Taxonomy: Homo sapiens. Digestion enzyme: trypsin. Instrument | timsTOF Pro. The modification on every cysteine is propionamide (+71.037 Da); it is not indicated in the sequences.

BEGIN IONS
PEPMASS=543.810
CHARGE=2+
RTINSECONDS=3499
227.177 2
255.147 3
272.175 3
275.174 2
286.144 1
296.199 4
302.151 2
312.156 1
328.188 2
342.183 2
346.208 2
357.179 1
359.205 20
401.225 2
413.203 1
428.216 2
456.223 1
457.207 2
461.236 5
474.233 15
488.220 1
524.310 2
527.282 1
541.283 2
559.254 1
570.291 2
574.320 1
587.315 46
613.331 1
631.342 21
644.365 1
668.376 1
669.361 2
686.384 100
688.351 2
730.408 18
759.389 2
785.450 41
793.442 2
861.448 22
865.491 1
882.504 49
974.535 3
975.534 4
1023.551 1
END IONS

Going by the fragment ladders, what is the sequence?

A neutral mass of 1085.605 Da follows from the precursor at m/z 543.810 with charge 2+.

y ladder as read from the C-terminus, with water plus a proton (19.018) as the base:
y2 272.175: +253.157 = a gap that fits P + R (order open)
y3 359.205: +87.030 = S
y4 474.233: +115.028 = D
y5 587.315: +113.082 = L/I
y6 686.384: +99.069 = V
y7 785.450: +99.066 = V
y8 882.504: +97.054 = P
Gap between the last y ion and the whole peptide (MH+): 204.11 = a gap that fits F + G (order open)

The steps fix [204.11]PVVLDS[253.157], where a mass stands for residues that they leave open. Any L could be I.

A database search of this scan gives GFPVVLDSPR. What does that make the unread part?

204.11 = GF (calculated 204.090)
253.157 = PR (calculated 253.154)
Calculated mass 1085.587 Da; observed 1085.605 Da.

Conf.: 90%
Fragment ions:
686.384: y6
882.504: y8
587.315: y5
785.450: y7
359.205: y3
474.233: y4
296.199: internal-PVV
255.147: y2-NH3
272.175: y2
328.188: internal-VLD
457.207: y4-NH3
302.151: b3
570.291: y5-NH3
524.310: internal-PVVLD
342.183: y3-NH3
669.361: y6-NH3
668.376: y6-H2O
413.203: internal-LDSP
456.223: y4-H2O